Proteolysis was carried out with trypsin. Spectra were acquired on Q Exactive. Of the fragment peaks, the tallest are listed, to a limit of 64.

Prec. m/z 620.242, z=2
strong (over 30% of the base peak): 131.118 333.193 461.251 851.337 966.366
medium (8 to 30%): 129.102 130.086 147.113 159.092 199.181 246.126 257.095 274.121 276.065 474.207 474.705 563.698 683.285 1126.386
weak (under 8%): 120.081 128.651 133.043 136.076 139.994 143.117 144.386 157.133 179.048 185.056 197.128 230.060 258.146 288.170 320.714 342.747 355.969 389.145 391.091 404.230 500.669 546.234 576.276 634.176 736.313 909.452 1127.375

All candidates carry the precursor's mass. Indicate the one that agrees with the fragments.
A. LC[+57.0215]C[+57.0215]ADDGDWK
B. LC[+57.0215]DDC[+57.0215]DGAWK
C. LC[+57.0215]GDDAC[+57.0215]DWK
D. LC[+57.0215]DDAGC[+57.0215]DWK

B. Number of matched b and y ions: 6 for A, 12 for B, 6 for C and 9 for D.

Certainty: 99%
Marked peaks:
129.102 → y1-H2O
130.086 → y1-NH3
133.043 → imm(C(cam))
147.113 → y1
159.092 → imm(W)
246.126 → a2
274.121 → b2
276.065 → C[+57.0215]D internal
333.193 → y2
389.145 → b3
391.091 → C[+57.0215]DD internal
404.230 → y3
461.251 → y4
563.698 → y9^2
576.276 → y5
736.313 → y6
851.337 → y7
966.366 → y8
1126.386 → y9